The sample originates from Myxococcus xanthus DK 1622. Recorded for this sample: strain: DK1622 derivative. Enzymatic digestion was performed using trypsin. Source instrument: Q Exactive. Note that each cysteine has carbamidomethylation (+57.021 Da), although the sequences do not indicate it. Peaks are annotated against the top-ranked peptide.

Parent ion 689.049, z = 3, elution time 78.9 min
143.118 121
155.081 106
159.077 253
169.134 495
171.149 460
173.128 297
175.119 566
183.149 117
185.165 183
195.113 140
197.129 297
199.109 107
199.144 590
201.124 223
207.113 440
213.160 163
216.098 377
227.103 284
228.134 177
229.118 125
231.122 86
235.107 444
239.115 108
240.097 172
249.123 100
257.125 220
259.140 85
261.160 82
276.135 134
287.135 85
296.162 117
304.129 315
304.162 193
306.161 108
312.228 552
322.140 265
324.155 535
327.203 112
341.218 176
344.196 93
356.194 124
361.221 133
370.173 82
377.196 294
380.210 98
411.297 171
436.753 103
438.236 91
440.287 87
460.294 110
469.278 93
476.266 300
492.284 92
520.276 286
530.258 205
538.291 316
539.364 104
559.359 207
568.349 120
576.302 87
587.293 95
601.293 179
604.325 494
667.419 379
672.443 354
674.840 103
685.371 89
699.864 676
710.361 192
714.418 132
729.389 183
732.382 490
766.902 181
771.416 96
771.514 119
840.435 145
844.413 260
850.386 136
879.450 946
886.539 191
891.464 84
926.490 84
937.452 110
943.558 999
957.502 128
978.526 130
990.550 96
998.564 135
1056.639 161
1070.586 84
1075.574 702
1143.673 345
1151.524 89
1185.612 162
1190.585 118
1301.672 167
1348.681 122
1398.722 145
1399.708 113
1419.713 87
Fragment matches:
175.119: y1 +R
306.161: y2 +M
377.196: y3 +A
476.266: y4 +V
604.325: y5 +Q
732.382: y6 +Q
879.450: y7 +F
978.526: y8 +V
1075.574: y9 +P
538.291: y9++
1301.672: y11 +PE
1398.722: y12 +P
699.864: y12++
199.144: b2 +VV
312.228: b3 +L
411.297: b4 +V
667.419: b6 +QQ
587.293: y5-NH3
1070.586: b10-NH3
171.149: a2
324.155: int PPE
341.218: int LVQ
344.196: int PVF
356.194: int VQQ
440.287: int VLVQ
469.278: int LVQQ
520.276: int PPEPV
Peptide call: VVLVQQPPEPVFQQVAMR, probability 99%
PTMs: none
Elemental formula: C94H153N25O25S
Monoisotopic mass: 2064.1190 Da
Intensity explained: 41%
From protein: FHA domain protein (MXAN_6382, Q1CYL7)
Protein positions: 25-42
Order not fixed by the main ion series: P8-E9